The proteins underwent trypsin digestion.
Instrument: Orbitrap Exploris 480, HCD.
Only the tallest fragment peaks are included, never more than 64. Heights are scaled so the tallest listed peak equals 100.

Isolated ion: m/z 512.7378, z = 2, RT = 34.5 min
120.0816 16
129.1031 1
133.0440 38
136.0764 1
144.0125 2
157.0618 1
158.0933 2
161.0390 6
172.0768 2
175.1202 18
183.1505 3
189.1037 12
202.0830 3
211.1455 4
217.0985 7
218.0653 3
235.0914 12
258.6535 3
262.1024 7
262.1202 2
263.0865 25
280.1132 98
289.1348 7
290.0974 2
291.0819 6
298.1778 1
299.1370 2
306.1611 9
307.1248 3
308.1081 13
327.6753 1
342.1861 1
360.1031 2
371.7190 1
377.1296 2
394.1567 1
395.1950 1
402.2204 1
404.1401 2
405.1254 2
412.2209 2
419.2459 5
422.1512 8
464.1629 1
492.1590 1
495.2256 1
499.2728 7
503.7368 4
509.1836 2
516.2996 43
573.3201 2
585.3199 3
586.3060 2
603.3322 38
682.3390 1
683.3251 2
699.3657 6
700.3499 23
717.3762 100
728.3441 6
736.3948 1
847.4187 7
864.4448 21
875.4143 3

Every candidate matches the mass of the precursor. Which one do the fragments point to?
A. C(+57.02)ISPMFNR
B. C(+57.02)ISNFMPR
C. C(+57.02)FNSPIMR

C: C(+57.02)FNSPIMR. b and y ions that find a matching peak: 2 for A, 2 for B and 11 for C.

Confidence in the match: 99%
Ions assigned: 120.0816 (imm(F)), 133.0440 (a1), 158.0933 (y1-NH3), 175.1202 (y1), 183.1505 (int(PI-CO)), 202.0830 (int(NS)), 211.1455 (int(PI)), 258.6535 (y4^2+), 262.1202 (int(FN)), 280.1132 (a2), 289.1348 (y2-NH3), 290.0974 (b2-H2O), 298.1778 (int(SPI)), 299.1370 (int(NSP)), 306.1611 (y2), 308.1081 (b2), 342.1861 (int(PIM)), 394.1567 (a3), 402.2204 (y3-NH3), 404.1401 (b3-H2O), 405.1254 (b3-NH3), 412.2209 (int(NSPI)), 419.2459 (y3), 422.1512 (b3), 492.1590 (b4-NH3), 499.2728 (y4-NH3), 503.7368 (prec-H2O^2+), 509.1836 (b4), 516.2996 (y4), 585.3199 (y5-H2O), 586.3060 (y5-NH3), 603.3322 (y5), 699.3657 (y6-H2O), 700.3499 (y6-NH3), 717.3762 (y6), 847.4187 (y7-NH3), 864.4448 (y7)